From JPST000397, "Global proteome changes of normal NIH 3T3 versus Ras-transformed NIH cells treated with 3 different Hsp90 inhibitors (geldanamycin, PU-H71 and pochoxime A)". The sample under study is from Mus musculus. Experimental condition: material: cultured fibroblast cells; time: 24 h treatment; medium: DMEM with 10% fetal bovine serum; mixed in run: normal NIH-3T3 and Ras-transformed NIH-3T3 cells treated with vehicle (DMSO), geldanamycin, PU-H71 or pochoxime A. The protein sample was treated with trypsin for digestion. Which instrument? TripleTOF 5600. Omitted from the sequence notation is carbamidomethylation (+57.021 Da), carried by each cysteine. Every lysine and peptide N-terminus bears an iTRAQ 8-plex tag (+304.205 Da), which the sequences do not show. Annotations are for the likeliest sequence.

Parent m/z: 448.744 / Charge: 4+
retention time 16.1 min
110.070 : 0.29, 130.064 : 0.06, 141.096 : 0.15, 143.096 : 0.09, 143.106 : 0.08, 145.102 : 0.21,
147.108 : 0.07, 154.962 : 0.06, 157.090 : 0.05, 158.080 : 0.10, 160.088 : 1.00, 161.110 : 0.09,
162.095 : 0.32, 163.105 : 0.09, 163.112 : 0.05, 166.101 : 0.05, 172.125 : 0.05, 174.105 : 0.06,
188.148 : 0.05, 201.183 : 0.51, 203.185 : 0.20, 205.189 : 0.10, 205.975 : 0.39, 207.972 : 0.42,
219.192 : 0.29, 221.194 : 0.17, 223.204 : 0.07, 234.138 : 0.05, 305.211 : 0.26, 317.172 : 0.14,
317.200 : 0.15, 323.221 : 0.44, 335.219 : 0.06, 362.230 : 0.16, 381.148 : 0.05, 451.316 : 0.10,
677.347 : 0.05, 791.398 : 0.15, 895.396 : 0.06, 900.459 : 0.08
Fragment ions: 110.07 = H immonium | 305.21 = tag ion | 362.23 = b1 | 451.32 = y1 | 677.35 = b3 | 791.40 = b4
Peptide: GWENHVEGQK (0.90)
Cleavages seen: 4 of 9 | Species: Mus musculus | Measured neutral mass: 1790.947 Da